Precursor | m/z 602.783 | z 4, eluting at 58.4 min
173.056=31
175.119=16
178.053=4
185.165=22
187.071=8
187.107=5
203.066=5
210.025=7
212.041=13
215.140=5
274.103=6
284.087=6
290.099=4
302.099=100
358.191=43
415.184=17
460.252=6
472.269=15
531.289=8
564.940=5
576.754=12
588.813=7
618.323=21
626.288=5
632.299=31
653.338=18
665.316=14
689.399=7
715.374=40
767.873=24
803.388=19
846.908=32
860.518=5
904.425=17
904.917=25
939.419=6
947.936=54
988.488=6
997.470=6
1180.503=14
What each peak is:
| m/z | ion |
|---|---|
| 175.119 | y(1) |
| 460.252 | y(4) |
| 531.289 | y(5) |
| 618.323 | y(6) |
| 715.374 | y(7) |
| 358.191 | y(7)++ |
| 588.813 | y(11)++ |
| 653.338 | y(12)++ |
| 767.873 | y(14)++ |
| 803.388 | y(15)++ |
| 846.908 | y(16)++ |
| 564.940 | y(16)+++ |
| 904.425 | y(17)++ |
| 947.936 | y(18)++ |
| 632.299 | y(18)+++ |
| 997.470 | y(19)++ |
| 665.316 | y(19)+++ |
| 173.056 | b(2) |
| 302.099 | b(3) |
| 415.184 | b(4) |
| 939.419 | b(18)++ |
| 284.087 | b(3)-H2O |
| 274.103 | a(3) |
| 187.071 | int. GE |
| 187.107 | int. VS |
| 203.066 | int. SD |
| 290.099 | int. SDS |
Interpretation: DGEIVSDSANDERPAHPSAGVER
How sure: 99%
Next best: none
Explained intensity: 80% | Backbone bonds with an ion: 15 of 22 | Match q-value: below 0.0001 | Protein's organism: Pseudomonas aeruginosa | Precursor neutral mass: 2407.103 Da

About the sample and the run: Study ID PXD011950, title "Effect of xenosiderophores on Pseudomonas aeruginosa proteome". The sample was taken from Pseudomonas aeruginosa PAO1. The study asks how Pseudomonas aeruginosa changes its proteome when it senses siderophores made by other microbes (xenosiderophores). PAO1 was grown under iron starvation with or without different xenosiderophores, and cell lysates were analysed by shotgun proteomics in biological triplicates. Experimental condition: strain: PAO1; material: cell lysate; medium: iron-starvation medium. Digestion: trypsin. Spectrometer: Q Exactive.